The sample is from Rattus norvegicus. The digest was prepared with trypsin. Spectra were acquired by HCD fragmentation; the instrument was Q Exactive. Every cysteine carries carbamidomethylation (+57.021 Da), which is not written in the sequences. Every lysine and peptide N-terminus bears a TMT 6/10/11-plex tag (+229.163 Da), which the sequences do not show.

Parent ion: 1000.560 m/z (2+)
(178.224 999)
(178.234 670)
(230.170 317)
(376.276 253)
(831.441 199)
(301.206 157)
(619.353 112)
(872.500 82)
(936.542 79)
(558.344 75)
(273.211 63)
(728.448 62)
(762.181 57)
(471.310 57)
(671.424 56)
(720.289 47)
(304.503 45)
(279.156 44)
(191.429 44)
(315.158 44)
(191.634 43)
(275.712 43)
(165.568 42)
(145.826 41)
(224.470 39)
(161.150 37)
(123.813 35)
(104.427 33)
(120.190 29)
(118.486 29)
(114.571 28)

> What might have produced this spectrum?
ALGSLGGSPSLPDQDK
Estimated probability: 99%

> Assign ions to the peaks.
230.170 (whole tag) | 273.211 (a1) | 301.206 (b1) | 376.276 (y1) | 471.310 (b3) | 558.344 (b4) | 619.353 (y3) | 671.424 (b5) | 728.448 (b6) | 831.441 (y5) | 872.500 (b8)

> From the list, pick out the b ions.
b1, b3, b4, b5, b6 and b8.

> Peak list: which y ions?
y1, y3 and y5.

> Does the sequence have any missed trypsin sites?
None present.

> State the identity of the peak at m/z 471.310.
m/z 471.310 is due to b3, that is, the first 3 residues (ALG), charge 1+.